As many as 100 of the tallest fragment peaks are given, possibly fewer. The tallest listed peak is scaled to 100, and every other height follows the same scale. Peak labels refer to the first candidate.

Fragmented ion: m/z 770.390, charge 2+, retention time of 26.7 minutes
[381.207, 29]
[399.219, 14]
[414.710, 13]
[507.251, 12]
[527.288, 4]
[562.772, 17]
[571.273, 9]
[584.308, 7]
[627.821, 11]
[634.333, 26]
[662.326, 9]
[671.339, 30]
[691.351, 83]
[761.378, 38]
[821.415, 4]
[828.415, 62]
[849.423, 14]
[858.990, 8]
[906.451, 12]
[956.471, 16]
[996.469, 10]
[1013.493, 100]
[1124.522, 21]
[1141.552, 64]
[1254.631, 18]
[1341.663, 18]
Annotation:
399.219 → b4
414.710 → y7 2+
507.251 → y9 2+
527.288 → b5
562.772 → y10-NH3 2+
571.273 → y10 2+
584.308 → b6
627.821 → y11 2+
634.333 → y5
662.326 → y12-H2O 2+
671.339 → y12 2+
691.351 → y6
761.378 → parent-H2O 2+
828.415 → y7
849.423 → b8
906.451 → b9
956.471 → y8
996.469 → y9-NH3
1013.493 → y9
1124.522 → y10-NH3
1141.552 → y10
1254.631 → y11
1341.663 → y12
Peptide call: (+27.99)-AVSLQGQHGPFQSR
Estimated confidence: 85%
Next best: something unlisted - 15%
Chemical formula: C66H102N22O21
Calculated mass: 1538.7590 Da
Share of listed intensity explained: 94%
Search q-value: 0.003
Measured neutral mass: 1538.765 Da

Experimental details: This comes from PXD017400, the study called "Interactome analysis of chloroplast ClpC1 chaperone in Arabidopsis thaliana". Sample origin: Arabidopsis thaliana. Conditions of this sample: material: rosette leaf, StrepTactin affinity eluate. The sample was digested using trypsin. Measured on Q Exactive.